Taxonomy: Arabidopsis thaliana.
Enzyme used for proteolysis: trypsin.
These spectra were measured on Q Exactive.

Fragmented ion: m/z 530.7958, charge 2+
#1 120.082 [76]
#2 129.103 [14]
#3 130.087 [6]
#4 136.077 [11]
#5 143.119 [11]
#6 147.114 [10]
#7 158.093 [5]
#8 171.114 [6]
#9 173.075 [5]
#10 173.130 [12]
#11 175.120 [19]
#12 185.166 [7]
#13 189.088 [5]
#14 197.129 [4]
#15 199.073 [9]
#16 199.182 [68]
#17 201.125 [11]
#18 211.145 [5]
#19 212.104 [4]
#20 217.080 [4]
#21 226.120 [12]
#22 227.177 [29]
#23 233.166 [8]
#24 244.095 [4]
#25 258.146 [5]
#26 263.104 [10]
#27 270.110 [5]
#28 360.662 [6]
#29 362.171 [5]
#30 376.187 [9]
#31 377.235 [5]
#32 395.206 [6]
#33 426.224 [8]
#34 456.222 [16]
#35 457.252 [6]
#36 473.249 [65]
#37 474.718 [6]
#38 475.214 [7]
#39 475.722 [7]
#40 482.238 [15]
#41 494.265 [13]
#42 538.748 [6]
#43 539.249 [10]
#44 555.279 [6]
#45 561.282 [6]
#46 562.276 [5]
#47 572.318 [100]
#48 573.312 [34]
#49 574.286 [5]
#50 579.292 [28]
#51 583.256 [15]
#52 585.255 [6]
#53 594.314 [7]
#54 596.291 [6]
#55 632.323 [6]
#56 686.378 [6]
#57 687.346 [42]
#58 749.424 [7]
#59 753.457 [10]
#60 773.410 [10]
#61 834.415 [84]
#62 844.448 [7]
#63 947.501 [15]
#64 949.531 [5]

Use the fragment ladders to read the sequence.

The precursor appears at m/z 530.7958 with charge 2+; its neutral mass is 1059.577 Da.

For the y series, read from the C-terminus and start from water plus a proton (19.018):
y1 175.120: +156.102 = R
y ion 473.249: +298.129 = an unassigned stretch
y ion 572.318: +99.069 = V
y ion 687.346: +115.028 = D
y ion 834.415: +147.069 = F
y ion 947.501: +113.086 = L/I
What is left from the last y ion to MH+: 113.08 = L/I

Combined: LLFDV{298.129}R. These steps give only the mass of each gap. Leu and Ile weigh the same, so both are written L.

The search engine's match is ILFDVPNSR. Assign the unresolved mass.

PNS weighs 298.128, for the gap of 298.129.
Total: 1059.571 Da calculated, 1059.577 Da from the precursor.

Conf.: 0.99
Peak assignments:
y5: 572.318
y7: 834.415
imm(F): 120.082
a2: 199.182
y4: 473.249
y6: 687.346
b2: 227.177
y1: 175.120
y4-NH3: 456.222
y8: 947.501
FD internal: 263.104
LFD internal: 376.187
y1-NH3: 158.093
FDV internal: 362.171
VP internal: 197.129
PN internal: 212.104